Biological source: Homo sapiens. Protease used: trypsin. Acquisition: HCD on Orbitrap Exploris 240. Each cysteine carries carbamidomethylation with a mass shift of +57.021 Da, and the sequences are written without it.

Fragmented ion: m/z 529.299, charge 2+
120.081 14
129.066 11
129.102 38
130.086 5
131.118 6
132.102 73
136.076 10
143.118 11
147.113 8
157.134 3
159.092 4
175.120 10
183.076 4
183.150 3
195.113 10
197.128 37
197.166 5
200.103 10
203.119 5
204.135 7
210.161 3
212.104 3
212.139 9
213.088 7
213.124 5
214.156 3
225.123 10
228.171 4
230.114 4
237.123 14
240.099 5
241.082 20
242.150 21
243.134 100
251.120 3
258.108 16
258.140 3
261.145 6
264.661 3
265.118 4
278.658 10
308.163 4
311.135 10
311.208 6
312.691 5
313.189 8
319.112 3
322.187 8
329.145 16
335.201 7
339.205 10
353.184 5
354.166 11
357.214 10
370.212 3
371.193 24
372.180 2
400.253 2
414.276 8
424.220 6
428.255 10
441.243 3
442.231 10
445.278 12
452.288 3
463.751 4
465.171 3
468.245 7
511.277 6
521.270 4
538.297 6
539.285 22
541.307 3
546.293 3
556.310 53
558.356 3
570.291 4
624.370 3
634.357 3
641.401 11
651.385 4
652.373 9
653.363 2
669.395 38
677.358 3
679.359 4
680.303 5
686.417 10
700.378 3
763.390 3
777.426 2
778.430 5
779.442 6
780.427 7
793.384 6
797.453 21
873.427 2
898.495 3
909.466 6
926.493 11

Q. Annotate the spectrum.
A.
y1 132.10
y2 261.15
b2 228.17
b3 357.21
b4 428.26
b5 556.31
b5^2+ 278.66
b6 669.40
b6^2+ 335.20
b7 797.45
b8 926.49
b8^2+ 463.75
y2-H2O 243.13
y3-H2O 371.19
y3-NH3 372.18
b2-H2O 210.16
b3-H2O 339.21
b5-H2O 538.30
b5-NH3 539.29
b6-H2O 651.39
b6-NH3 652.37
b7-H2O 779.44
b7-NH3 780.43
b8-NH3 909.47
a4 400.25
a6 641.40
a8 898.50
int AQ 200.10
int QL-CO 214.16
int QE-CO 230.11
int QE-H2O 240.10
int QL 242.15
int QE 258.11
int EAQ-H2O 311.14
int AQL 313.19
int EAQ 329.15
int QLQ 370.21
int EAQL 442.23

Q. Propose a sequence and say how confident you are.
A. KVEAQLQEL (0.99)